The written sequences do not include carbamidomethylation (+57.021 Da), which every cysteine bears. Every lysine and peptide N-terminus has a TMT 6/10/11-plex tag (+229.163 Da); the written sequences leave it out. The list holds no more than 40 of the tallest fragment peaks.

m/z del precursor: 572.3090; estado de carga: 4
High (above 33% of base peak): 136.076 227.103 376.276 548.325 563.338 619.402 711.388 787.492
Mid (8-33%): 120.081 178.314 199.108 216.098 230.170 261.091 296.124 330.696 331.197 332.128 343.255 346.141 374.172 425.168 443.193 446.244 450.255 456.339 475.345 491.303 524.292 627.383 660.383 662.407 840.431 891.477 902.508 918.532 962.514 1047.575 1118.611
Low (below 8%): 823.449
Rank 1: LIYPAMEALSQEYGDK 99%
Mods: only the fixed ones
Chemical formula: C98[13C]8H166N20[15N]2O31S
Precursor mass error: +2.2 ppm
Intensity explained: 53%
Bond coverage: 12 of 15
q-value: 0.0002
Observed mass: 2285.207 Da
Peaks accounted for: 136.076 is imm Y | 216.098 is int(SQ) | 230.170 is cleaved tag | 261.091 is int(ME) | 332.128 is int(AME) | 343.255 is b1 | 376.276 is y1 | 456.339 is b2 | 491.303 is y2 | 548.325 is y3 | 619.402 is b3 | 711.388 is y4 | 787.492 is b5 | 840.431 is y5 | 918.532 is b6 | 1047.575 is b7 | 1118.611 is b8
Probably co-isolated: GYLVNDAIIFEAEM(ox)VK, 4+, precursor 572.32. Ions: 450.255 is b2 | 475.345 is y2 | 563.338 is b3 | 662.407 is b4 | 891.477 is b6 | 962.514 is b7

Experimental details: Sample organism: Arabidopsis thaliana. The peptides result from digestion with trypsin. MS/MS on Orbitrap Fusion Lumos, fragmentation by HCD.